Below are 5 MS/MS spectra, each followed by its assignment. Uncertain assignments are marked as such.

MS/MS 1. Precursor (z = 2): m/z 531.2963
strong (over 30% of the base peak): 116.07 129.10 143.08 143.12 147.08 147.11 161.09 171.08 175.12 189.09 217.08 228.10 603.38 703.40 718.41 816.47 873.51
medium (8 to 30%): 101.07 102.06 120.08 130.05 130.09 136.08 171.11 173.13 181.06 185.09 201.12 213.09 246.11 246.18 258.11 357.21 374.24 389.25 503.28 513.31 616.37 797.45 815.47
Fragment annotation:
101.07 imm Q
102.06 imm E
129.10 y1-18
130.09 y1-17
143.12 GL-28 internal
147.11 y1
161.09 a2
171.08 b2-18
171.11 GL internal
173.13 LS-28 internal
189.09 b2
201.12 LS internal
228.10 b3-18
246.11 b3
246.18 y2
258.11 EQ internal
357.21 y3-17
374.24 y3
503.28 y4
616.37 y5
703.40 y6
873.51 y8
Putative IDs:
- STGLSLEQVK, almost certain, 99%
Calculated monoisotopic mass: 1060.5764 Da
Precursor error: +1.5 ppm
Measured neutral mass: 1060.578 Da

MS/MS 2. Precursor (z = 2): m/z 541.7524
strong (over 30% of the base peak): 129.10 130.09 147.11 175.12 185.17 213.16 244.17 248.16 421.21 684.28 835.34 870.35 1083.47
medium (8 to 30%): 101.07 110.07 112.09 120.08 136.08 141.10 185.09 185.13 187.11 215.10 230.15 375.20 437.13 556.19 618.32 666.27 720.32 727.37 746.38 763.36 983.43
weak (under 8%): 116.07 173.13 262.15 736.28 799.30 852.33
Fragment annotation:
129.10 y1-18
130.09 y1-17
147.11 y1
185.09 PS internal
185.13 LA internal
185.17 a2
213.16 b2
230.15 y2-18
248.16 y2
437.13 DPSD(na) internal
666.27 y6-18
684.28 y6
720.32 b7
799.30 y7
835.34 b8
870.35 y8
983.43 y9
Putative IDs:
- VLADPSDDTK, carrying a sodium ion in place of a proton (+21.982 Da) at an undetermined site, highly likely, 90%
Measured neutral mass: 1081.490 Da

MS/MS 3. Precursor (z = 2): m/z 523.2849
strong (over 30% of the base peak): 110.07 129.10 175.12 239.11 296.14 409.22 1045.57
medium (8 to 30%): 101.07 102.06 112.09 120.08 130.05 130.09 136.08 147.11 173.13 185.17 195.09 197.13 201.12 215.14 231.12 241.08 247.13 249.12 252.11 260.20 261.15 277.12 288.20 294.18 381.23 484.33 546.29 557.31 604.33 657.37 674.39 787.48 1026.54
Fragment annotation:
102.06 a1
112.09 imm R-17
175.12 y1
215.14 a2
288.20 y2
546.29 y4
1045.57 precursor
Putative IDs:
- ELTREELR, about even, 55%
- LKEEERNK, less likely, 10%
- LQEKEELR selected as M+1, less likely, 5%
- other, less likely, 30%
The fragments do not clearly separate these candidates.
Measured neutral mass: 1044.555 Da

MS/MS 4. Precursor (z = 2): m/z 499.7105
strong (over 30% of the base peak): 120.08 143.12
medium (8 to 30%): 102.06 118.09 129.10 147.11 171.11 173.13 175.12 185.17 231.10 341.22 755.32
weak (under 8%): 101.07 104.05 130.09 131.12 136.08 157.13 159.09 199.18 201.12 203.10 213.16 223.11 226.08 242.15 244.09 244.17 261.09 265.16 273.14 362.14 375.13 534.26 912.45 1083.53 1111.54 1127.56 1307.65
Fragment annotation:
102.06 imm E
104.05 imm M
118.09 y1
120.08 imm F
203.10 a2
231.10 b2
265.16 y2
362.14 b3
375.13 MEN internal
Putative IDs:
- TEMENEFV, less likely, 25%
- other, more likely than not, 75%
Measured neutral mass: 997.406 Da

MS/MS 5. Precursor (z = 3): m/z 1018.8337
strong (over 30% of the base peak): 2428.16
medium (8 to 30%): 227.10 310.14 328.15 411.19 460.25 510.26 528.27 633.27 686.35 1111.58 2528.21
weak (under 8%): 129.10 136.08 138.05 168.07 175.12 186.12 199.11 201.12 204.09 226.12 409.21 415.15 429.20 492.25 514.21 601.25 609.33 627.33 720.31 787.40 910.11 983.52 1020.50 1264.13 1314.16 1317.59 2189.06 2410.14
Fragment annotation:
175.12 y1
199.11 b2
201.12 TV internal
226.12 QP internal
227.10 PE internal
310.14 b3-18
328.15 b3
411.19 b4-18
429.20 b4
460.25 y4
510.26 b5-18
528.27 b5
609.33 b6-18
627.33 b6
686.35 y6
787.40 y7
983.52 y9
1111.58 y10
1264.13 y24^2+
2189.06 y20
2410.14 y23-18
2428.16 y23
Putative IDs:
- TPETVVPAAPELQPSTSTDQPVTPEPTSR + a sodium ion in place of a proton (+21.982 Da) (site open), about even, 40%
- other, about even, 60%
Measured neutral mass: 3053.479 Da

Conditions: The sample originates from Homo sapiens. Protease: trypsin. The instrument was Q Exactive. Processing: isotope clusters collapsed and converted to charge 1; other peaks left as measured.